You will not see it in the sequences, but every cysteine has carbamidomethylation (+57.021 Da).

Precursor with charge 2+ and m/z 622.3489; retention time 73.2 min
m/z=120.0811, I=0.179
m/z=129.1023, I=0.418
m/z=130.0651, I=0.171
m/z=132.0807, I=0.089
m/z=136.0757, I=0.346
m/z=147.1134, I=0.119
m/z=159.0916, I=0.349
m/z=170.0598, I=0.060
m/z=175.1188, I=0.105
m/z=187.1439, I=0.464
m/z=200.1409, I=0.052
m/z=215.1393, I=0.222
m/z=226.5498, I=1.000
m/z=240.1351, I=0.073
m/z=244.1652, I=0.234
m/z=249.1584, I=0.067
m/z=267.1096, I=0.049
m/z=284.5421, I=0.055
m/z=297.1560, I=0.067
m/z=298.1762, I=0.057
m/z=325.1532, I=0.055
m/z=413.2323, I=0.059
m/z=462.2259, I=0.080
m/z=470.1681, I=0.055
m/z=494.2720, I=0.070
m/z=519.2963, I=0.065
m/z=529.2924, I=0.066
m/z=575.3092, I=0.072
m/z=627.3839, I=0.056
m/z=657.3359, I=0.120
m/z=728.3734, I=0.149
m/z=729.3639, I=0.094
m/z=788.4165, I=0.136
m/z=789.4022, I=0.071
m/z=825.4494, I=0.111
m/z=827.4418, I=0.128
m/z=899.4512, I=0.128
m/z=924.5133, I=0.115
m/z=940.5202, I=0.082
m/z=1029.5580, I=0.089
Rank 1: TLLQNVLDEAK
ID confidence: very strong
Elemental formula: C54H94N14O19; Theoretical neutral mass: 1242.6820 Da; Precursor mass error: +1.0 ppm; Intensity explained: 30%; Bond coverage: 5 of 10; From protein: GS catalytic domain-containing protein (FOMPIDRAFT_99756, S8FKY6); Position in protein: 134-144; Stretches of unproven order: T1-L2, L3-Q4, N5-V6, D8-A10
Fragment assignments: {"a2": 187.1439, "y1-18": 129.1023, "b2": 215.1393, "y7": 788.4165, "y8-17": 899.4512, "y1": 147.1134, "y9": 1029.5580, "y4": 462.2259, "y5": 575.3092, "y2-18": 200.1409}
Likely co-fragmented peptide: KLDATPAQVLVAYGVYR [z=3] - y1 175.1188, y4 494.2720, y5 657.3359, y6 728.3734, b8 825.4494, y7 827.4418, b9 924.5133

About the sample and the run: This sample is of Fomitopsis pinicola origin. Peptides were generated by digestion with trypsin. Which instrument? Orbitrap Exploris 480.